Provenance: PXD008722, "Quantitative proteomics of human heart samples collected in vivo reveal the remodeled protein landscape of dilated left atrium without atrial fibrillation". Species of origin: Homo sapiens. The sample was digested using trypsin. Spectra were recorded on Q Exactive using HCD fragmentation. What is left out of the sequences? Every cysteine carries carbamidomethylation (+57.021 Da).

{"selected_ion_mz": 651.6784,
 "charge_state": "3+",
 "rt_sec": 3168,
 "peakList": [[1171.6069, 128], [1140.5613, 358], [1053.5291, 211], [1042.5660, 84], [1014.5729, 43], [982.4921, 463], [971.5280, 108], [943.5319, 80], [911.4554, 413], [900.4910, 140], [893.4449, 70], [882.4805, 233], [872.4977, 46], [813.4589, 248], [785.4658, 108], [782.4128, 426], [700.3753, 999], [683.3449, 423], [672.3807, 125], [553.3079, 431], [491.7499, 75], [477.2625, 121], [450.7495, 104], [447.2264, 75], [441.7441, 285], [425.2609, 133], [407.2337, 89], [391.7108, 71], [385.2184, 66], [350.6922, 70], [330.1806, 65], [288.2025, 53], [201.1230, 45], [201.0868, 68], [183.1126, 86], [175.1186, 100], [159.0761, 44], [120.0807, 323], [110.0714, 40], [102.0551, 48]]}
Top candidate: [Acetyl]-SRVPAFLSAAEVEEHLR [high, 99%]
Mods: acetylation on the N-terminus
Elemental formula: C86H137N25O27
Calculated monoisotopic mass: 1952.0116 Da
Precursor error: +0.9 ppm
Matched intensity: 99%
Backbone bonds with an ion: 12 of 16
From protein: Ketimine reductase mu-crystallin (CRYM, Q14894)
Protein's organism: Homo sapiens
Neutral mass: 1952.013 Da
Peak annotations:
175.1186,y1+
288.2025,y2+
425.2609,y3+
683.3449,y5+
782.4128,y6+
391.7108,y6++
911.4554,y7+
982.4921,y8+
491.7499,y8++
1053.5291,y9+
1140.5613,y10+
385.2184,b3+
553.3079,b5+
700.3753,b6+
350.6922,b6++
813.4589,b7+
407.2337,b7++
900.4910,b8+
450.7495,b8++
971.5280,b9+
1042.5660,b10+
1171.6069,b11+
893.4449,y7-H2O+
447.2264,y7-H2O++
882.4805,b8-H2O+
441.7441,b8-H2O++
477.2625,b9-H2O++
102.0551,a1+
672.3807,a6+
785.4658,a7+
872.4977,a8+
943.5319,a9+
1014.5729,a10+
159.0761,internal SA
183.1126,internal LS-H2O
201.0868,internal AE
201.1230,internal LS
110.0714,imm(H)
120.0807,imm(F)